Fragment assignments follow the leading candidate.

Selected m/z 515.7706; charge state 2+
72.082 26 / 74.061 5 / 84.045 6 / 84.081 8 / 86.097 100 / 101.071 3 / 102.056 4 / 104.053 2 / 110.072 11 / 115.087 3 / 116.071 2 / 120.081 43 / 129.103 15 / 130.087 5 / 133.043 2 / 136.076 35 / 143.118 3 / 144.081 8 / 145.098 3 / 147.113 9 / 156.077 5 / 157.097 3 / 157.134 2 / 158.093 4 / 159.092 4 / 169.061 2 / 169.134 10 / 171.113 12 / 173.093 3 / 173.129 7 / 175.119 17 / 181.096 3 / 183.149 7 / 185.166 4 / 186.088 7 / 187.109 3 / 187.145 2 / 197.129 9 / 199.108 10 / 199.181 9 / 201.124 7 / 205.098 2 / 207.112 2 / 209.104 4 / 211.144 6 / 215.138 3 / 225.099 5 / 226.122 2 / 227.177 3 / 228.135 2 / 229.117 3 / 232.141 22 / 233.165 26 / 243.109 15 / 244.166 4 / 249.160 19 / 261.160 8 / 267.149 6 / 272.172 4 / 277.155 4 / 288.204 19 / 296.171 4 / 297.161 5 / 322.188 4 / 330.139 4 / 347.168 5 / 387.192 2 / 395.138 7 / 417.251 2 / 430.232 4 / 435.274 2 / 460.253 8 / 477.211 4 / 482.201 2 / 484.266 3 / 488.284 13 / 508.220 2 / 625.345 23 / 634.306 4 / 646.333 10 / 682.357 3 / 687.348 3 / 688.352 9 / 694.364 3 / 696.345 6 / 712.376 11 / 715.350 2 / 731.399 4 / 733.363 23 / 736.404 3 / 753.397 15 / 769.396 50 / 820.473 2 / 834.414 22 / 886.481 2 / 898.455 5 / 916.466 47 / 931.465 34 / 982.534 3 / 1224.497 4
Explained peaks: immonium V 72.082 | immonium T 74.061 | immonium L/I 86.097 | y1-NH3 158.093 | immonium W 159.092 | a2 169.134 | y1 175.119 | b2 197.129 | y2 232.141 | y3-NH3 330.139 | y3 347.168 | y4 460.253 | y5 646.333 | y6-H2O 715.350 | y6 733.363 | y7 834.414 | y8 931.465
Best match: VPTSWLDGR (0.99)
Mods: none | Elemental formula: C46H71N13O14 | Monoisotopic mass: 1029.5243 Da | Mass error: +2.2 ppm | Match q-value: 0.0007 | Peptide ends: one end was not made by the enzyme

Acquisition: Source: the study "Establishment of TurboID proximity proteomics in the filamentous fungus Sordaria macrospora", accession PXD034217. Material from Sordaria macrospora was analysed. The study establishes TurboID-based proximity labeling (BioID) in the filamentous fungus Sordaria macrospora, using the STRIPAK complex interactor SCI1 as bait. Four biological replicates of a deletion strain complemented with SCI1-TurboID and four of a control strain expressing free TurboID were biotin-boosted, and biotinylated proteins were affinity-enriched and quantified label-free. Sample details: material: mycelium; medium: Sordaria Westergaard's medium with 50 nM biotin and 40 mg/L arginine; time: 4 days growth; treatment: biotin boost 10 µM, 30 min; extract: biotin affinity purification (Strep-Tactin). Protease for the digest: trypsin. Analysis was carried out on Q Exactive HF. Fragment m/z values are singly charged equivalents where a charge could be assigned, and as recorded otherwise.